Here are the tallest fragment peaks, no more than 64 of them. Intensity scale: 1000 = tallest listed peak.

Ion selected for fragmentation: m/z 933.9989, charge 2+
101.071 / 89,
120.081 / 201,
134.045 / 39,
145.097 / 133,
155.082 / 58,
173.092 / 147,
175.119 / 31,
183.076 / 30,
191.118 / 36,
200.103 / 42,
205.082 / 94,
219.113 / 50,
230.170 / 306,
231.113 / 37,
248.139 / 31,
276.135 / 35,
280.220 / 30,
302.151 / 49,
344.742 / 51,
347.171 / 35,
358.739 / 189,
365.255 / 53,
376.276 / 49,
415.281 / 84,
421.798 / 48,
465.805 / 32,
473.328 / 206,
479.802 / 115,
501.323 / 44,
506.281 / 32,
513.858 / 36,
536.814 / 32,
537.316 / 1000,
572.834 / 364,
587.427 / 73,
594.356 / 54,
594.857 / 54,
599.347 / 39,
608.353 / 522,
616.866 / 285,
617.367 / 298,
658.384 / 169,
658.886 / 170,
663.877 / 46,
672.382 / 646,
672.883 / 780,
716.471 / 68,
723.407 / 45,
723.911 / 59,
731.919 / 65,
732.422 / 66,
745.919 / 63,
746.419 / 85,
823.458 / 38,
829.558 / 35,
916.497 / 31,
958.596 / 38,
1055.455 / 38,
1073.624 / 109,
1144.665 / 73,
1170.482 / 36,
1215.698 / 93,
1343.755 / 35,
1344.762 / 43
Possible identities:
1) [TMT6plex]-K[TMT6plex]EIEDAAQFATAD (99%)
PTMs: a TMT 6/10/11-plex tag on the N-terminus and a TMT 6/10/11-plex tag on K1 | Formula: C76[13C]8H133N17[15N]2O28 | Precursor error: +3.0 ppm | Explained intensity: 48% | Bonds covered: 11 of 12 | Organism: Mus musculus | Observed mass: 1865.983 Da | Peptide ends: one end was not made by the enzyme | Order taken from the database: A10-T11
Matched peaks:
101.071 / 89 immonium Q,
120.081 / 201 immonium F,
134.045 / 39 y1,
145.097 / 133 unassigned,
155.082 / 58 unassigned,
173.092 / 147 unassigned,
175.119 / 31 unassigned,
183.076 / 30 unassigned,
191.118 / 36 unassigned,
200.103 / 42 unassigned,
205.082 / 94 y2,
219.113 / 50 unassigned,
230.170 / 306 whole tag,
231.113 / 37 unassigned,
248.139 / 31 unassigned,
276.135 / 35 unassigned,
280.220 / 30 unassigned,
302.151 / 49 unassigned,
344.742 / 51 unassigned,
347.171 / 35 int. AQF,
358.739 / 189 unassigned,
365.255 / 53 unassigned,
376.276 / 49 unassigned,
415.281 / 84 unassigned,
421.798 / 48 unassigned,
465.805 / 32 unassigned,
473.328 / 206 unassigned,
479.802 / 115 unassigned,
501.323 / 44 unassigned,
506.281 / 32 unassigned,
513.858 / 36 unassigned,
536.814 / 32 unassigned,
537.316 / 1000 unassigned,
572.834 / 364 b6++,
587.427 / 73 b1,
594.356 / 54 unassigned,
594.857 / 54 unassigned,
599.347 / 39 b7-H2O++,
608.353 / 522 b7++,
616.866 / 285 unassigned,
617.367 / 298 unassigned,
658.384 / 169 unassigned,
658.886 / 170 unassigned,
663.877 / 46 unassigned,
672.382 / 646 b8++,
672.883 / 780 b8++ isotope,
716.471 / 68 b2,
723.407 / 45 unassigned,
723.911 / 59 unassigned,
731.919 / 65 unassigned,
732.422 / 66 unassigned,
745.919 / 63 b9++,
746.419 / 85 b9++ isotope,
823.458 / 38 unassigned,
829.558 / 35 b3,
916.497 / 31 unassigned,
958.596 / 38 b4,
1055.455 / 38 unassigned,
1073.624 / 109 b5,
1144.665 / 73 b6,
1170.482 / 36 unassigned,
1215.698 / 93 b7,
1343.755 / 35 b8,
1344.762 / 43 b8 isotope

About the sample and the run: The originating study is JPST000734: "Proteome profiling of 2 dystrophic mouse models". Sample source (organism): Mus musculus. Conditions of this sample: strain: C57BL/6 background; material: tibialis anterior muscle; health: mixed: healthy and Duchenne muscular dystrophy models; time: 80 weeks of age; multiplexed genotypes: wild type, mdx, mdx52 (3 mice each); fraction: IEF fraction 15. Digestion was done with trypsin. MS/MS on Q Exactive, fragmentation by HCD.